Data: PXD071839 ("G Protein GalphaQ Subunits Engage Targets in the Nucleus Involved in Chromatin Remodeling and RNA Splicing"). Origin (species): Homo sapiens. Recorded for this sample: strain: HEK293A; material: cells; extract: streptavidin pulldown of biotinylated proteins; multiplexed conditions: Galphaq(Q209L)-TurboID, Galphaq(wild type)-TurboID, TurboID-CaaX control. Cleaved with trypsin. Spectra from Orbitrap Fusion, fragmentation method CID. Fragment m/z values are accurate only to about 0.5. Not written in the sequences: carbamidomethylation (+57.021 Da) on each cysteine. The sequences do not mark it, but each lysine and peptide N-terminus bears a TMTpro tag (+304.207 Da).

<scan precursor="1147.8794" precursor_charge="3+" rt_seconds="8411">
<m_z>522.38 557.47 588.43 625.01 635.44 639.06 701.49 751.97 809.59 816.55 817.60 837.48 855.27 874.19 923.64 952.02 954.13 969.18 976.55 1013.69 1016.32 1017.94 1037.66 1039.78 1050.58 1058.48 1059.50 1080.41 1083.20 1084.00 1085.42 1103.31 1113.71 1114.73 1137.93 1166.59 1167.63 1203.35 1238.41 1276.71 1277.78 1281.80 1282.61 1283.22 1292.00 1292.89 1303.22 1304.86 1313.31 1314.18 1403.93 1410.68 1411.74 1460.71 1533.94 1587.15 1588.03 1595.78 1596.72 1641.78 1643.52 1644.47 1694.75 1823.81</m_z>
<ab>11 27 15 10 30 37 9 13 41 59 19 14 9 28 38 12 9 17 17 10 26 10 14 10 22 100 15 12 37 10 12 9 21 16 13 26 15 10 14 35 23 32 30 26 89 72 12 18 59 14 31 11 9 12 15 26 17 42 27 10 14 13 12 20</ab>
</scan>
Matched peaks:
522.38 → y4
557.47 → b7++
588.43 → b3
635.44 → y5
639.06 → b8++
701.49 → b4
751.97 → b10++
809.59 → b11++
816.55 → b5
817.60 → b5 isotope
837.48 → y7
874.19 → b12++
923.64 → b13++
952.02 → b14++ or y24+++
976.55 → b6
1016.32 → b15++
1037.66 → y9
1083.20 → y19++
1113.71 → b7
1114.73 → b7 isotope
1137.93 → b17++
1166.59 → y10
1167.63 → y10 isotope
1238.41 → b19++
1276.71 → b8
1277.78 → b8 isotope
1281.80 → y11
1282.61 → y11 isotope
1313.31 → y22++
1403.93 → b22++
1410.68 → y12
1411.74 → y12 isotope
1533.94 → b24++
1595.78 → y14
1596.72 → y14 isotope
1694.75 → y15
1823.81 → y16
ID: ALVLDCHYPEDEVGQEDEAESDIFSIR selected as M+1 (confidence 90%)
Monoisotopic mass: 3439.6050 Da | Cleavages seen: 19 of 26 | Source protein: Complement component 1 Q subcomponent-binding protein, mitochondrial (C1QBP, Q07021) | Position in protein: 181-207 | Observed mass: 3440.616 Da (M+1 peak) | Order not shown by the fragments: A1-V3, P9-E10, G14-Q15, S21-D22, S25-R27